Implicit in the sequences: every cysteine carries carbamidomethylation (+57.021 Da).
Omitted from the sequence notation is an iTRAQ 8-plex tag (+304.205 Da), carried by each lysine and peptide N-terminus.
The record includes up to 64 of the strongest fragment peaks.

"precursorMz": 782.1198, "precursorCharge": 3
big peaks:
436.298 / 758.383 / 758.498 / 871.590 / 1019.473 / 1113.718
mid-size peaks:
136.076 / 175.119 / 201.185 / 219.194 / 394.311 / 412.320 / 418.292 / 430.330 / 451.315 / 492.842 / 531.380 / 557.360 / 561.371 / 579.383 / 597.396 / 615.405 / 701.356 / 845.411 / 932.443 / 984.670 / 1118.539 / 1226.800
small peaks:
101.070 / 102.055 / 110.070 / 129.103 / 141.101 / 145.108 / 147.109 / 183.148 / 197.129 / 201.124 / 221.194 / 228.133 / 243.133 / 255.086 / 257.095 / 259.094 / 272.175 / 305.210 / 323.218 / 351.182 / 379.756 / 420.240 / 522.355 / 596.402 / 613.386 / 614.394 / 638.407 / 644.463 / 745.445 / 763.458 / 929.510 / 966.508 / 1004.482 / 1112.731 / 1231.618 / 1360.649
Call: LLLNLLELVSSSGPSSSAPR (very strong, 99%)
Modifications: only the fixed ones
Elemental formula: C96[13C]7H178N27[15N]O33
Theoretical neutral mass: 2343.3316 Da
Error: +2.5 ppm
Share of listed intensity explained: 52%
Bonds covered: 15 of 19
Protein match: Nucleoporin (PHATRDRAFT_43336, B7FRW9)
Protein positions: 1790-1809
Species: Phaeodactylum tricornutum
Order not shown by the fragments: P14-A18
Peak labels: 102.055 (imm(E)), 175.119 (y1), 228.133 (internal-LN), 243.133 (internal-LE), 272.175 (y2), 305.210 (intact tag), 351.182 (y7^2), 418.292 (b1), 531.380 (b2), 644.463 (b3), 701.356 (y7), 758.383 (y8), 758.498 (b4), 845.411 (y9), 871.590 (b5), 932.443 (y10), 984.670 (b6), 1019.473 (y11), 1113.718 (b7), 1118.539 (y12), 1226.800 (b8), 1231.618 (y13)

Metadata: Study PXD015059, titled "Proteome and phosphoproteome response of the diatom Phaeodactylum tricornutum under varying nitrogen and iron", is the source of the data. The sample originates from Phaeodactylum tricornutum. Experimental condition: material: cells. Protein cleavage by trypsin. Spectrometer: LTQ Orbitrap Velos.